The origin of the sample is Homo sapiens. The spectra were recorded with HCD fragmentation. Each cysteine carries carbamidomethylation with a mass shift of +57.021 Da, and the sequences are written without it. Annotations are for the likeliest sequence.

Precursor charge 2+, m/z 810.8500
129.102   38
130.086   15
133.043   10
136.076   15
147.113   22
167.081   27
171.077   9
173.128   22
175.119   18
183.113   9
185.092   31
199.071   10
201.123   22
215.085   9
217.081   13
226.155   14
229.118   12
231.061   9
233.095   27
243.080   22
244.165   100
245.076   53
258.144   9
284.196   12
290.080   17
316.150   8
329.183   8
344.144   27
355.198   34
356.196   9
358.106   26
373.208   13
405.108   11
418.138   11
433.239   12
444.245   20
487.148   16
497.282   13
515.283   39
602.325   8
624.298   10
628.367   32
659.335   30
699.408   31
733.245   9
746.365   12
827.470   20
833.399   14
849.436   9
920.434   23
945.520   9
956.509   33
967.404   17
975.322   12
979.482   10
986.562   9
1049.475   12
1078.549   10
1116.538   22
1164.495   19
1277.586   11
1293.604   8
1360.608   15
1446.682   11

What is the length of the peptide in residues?
It has 14 residues.

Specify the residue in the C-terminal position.
Lysine, i.e. K.

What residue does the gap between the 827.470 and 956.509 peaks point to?
gap=129.039; residue=glutamate (E); residue mass=129.043

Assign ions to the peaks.
147.113: y1, 244.165: y2, 373.208: y3, 444.245: y4, 515.283: y5, 628.367: y6, 699.408: y7, 827.470: y8, 956.509: y9, 1116.538: y10, 1360.608: y12, 129.102: y1-H2O, 130.086: y1-NH3, 226.155: y2-H2O, 355.198: y3-H2O, 243.080: b2-H2O, 358.106: b3-H2O, 487.148: b4-H2O, 975.322: b8-H2O, 233.095: a2, 217.081: int(DE-CO), 245.076: int(DE), 290.080: int(EC), 405.108: int(DEC), 418.138: int(CEQ), 133.043: imm. C(cam)

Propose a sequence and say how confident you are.
EMDECEQALAAEPK
Probability correct: 0.99

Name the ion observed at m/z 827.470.
The peak at m/z 827.470 belongs to y8, i.e. the last 8 residues (QALAAEPK), charge 1+.

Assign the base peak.
m/z 244.165 is identified as y2, representing the last 2 residues (PK), charge 1+.